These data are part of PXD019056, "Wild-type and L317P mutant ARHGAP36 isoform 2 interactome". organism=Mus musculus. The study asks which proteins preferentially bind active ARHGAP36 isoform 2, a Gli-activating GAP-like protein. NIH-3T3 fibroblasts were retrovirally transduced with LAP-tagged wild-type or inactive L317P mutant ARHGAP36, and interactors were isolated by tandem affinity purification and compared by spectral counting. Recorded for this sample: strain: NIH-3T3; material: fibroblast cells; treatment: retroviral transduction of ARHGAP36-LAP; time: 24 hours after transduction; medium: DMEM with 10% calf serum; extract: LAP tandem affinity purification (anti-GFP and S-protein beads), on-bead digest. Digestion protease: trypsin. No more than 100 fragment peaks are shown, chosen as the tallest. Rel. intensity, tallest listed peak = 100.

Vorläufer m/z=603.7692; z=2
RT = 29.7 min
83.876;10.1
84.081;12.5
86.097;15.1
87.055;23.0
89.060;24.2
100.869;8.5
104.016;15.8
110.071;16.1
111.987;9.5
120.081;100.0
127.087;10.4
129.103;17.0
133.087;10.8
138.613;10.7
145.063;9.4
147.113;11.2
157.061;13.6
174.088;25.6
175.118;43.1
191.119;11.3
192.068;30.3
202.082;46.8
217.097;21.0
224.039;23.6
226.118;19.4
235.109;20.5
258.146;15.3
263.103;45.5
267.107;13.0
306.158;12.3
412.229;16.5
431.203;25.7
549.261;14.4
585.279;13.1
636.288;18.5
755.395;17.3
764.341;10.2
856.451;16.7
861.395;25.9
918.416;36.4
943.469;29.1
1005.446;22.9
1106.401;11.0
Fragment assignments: y_1 = 175.118; y_2 = 306.158; y_4 = 549.261; y_5 = 636.288; y_6 = 764.341; y_7 = 861.395; y_7++ = 431.203; y_8 = 918.416; y_9 = 1005.446; b_2 = 202.082; a_1 = 87.055; a_2 = 174.088
What it could be: {"NSSGPQSGWMR": "near certain, 99%"}
Modifications: none
Formula: C49H75N17O17S
Backbone bonds with an ion: 8 of 10
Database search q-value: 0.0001
Species: Mus musculus
Precursor neutral mass: 1205.524 Da